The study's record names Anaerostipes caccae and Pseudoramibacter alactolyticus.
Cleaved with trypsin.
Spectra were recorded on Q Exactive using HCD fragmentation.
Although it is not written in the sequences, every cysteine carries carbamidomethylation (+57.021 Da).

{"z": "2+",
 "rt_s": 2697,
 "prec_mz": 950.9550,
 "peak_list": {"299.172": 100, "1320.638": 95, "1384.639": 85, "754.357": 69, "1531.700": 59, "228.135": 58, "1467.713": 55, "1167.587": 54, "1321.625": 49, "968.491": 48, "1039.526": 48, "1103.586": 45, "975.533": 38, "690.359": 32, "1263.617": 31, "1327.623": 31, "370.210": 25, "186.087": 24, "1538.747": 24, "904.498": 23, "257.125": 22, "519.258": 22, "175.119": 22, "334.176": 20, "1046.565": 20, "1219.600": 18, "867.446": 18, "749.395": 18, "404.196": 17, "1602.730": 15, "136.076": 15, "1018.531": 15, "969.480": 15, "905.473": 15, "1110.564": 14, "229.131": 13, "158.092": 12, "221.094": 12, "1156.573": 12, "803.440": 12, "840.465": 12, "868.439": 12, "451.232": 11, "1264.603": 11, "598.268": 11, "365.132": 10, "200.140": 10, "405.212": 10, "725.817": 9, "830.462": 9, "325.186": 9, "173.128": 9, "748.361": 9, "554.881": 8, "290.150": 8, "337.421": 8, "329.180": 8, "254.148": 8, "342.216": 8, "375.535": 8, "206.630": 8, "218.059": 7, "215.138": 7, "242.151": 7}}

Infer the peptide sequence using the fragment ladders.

At charge 2+, a precursor m/z of 950.9550 gives a neutral mass of 1899.895 Da.

From the C-terminus, the y series, with water plus one proton (19.018) as its origin:
y1 175.119: +156.101 = R
y3 451.232: +276.113 = perhaps E + F (order unknown)
y4 598.268: +147.036 = M(+15.99)
y 754.357: +156.089 = perhaps R, or G + V (order unknown)
y 867.446: +113.089 = L/I
y 968.491: +101.045 = T
y 1039.526: +71.035 = A
y 1110.564: +71.038 = A
y 1167.587: +57.023 = G
y 1327.623: +160.036 = C(+57.02)
y 1384.639: +57.016 = G
y 1531.700: +147.061 = F
Gap between the last y ion and the whole peptide (MH+): 369.20 = unidentified residues

We read the b series from the N-terminus, starting from a proton (1.007):
b2 228.135: +227.128 = perhaps A + R, or L/I + N, or Q + V (order unknown)
b3 299.172: +71.037 = A
b4 370.210: +71.038 = A

The steps fix {227.128}AAFGCGAATL{156.089}M(+15.99){276.113}R, where a mass stands for residues that they leave open. Read L as L or I.

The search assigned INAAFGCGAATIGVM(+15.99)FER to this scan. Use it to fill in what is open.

- IN: calculated 227.127, observed 227.128
- GV: calculated 156.090, observed 156.089
- FE: calculated 276.111, observed 276.113
Total: 1899.897 Da calculated, 1899.895 Da from the precursor.

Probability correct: 0.99
Labelled peaks: {"175.119": "y1", "451.232": "y3", "598.268": "y4", "754.357": "y6", "867.446": "y7", "968.491": "y8", "1039.526": "y9", "1110.564": "y10", "1167.587": "y11", "1327.623": "y12", "1384.639": "y13", "1531.700": "y14", "228.135": "b2", "299.172": "b3", "370.210": "b4", "158.092": "y1-NH3", "690.359": "y6-CH4SO", "803.440": "y7-CH4SO", "975.533": "y9-CH4SO", "1046.565": "y10-CH4SO", "1103.586": "y11-CH4SO", "1263.617": "y12-CH4SO", "1320.638": "y13-CH4SO", "1467.713": "y14-CH4SO", "1538.747": "y15-CH4SO", "200.140": "a2", "342.216": "a4", "186.087": "int. NA", "215.138": "int. TI", "218.059": "int. GC", "257.125": "int. NAA", "290.150": "int. AAF", "404.196": "int. NAAF"}